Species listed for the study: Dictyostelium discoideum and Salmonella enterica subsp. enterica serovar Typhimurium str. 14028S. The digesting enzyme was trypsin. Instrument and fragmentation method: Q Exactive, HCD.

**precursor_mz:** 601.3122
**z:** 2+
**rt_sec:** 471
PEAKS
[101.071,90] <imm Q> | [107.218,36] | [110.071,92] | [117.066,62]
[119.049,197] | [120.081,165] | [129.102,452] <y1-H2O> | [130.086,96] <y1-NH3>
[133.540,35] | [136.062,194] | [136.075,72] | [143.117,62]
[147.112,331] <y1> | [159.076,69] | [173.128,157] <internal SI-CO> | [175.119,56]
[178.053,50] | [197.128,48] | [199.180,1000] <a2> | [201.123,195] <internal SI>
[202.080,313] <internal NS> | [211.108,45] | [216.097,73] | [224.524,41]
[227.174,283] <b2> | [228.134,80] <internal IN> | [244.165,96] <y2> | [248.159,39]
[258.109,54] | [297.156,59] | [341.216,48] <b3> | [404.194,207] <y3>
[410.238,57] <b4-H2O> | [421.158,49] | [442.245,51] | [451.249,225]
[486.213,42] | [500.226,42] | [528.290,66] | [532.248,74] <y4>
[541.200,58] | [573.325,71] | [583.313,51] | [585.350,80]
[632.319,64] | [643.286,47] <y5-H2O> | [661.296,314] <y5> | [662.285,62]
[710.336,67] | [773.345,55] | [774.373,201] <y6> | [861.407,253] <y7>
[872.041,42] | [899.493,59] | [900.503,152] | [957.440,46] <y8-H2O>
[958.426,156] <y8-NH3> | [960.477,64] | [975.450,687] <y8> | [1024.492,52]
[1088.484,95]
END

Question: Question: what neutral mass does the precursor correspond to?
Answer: 1200.610 Da, i.e. (m/z − 1.00728) × 2.

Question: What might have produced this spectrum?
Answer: IINSIEQC[Carbamidomethyl]PK 90%

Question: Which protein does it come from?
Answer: Ras GTPase activation domain-containing protein (DDB_G0274211, Q8SSU4, Dictyostelium discoideum), residues 676 to 685.

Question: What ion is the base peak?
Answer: That peak, m/z 199.180, is a2: the first 2 residues (II), charge 1+, minus CO.

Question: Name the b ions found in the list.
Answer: b2 and b3.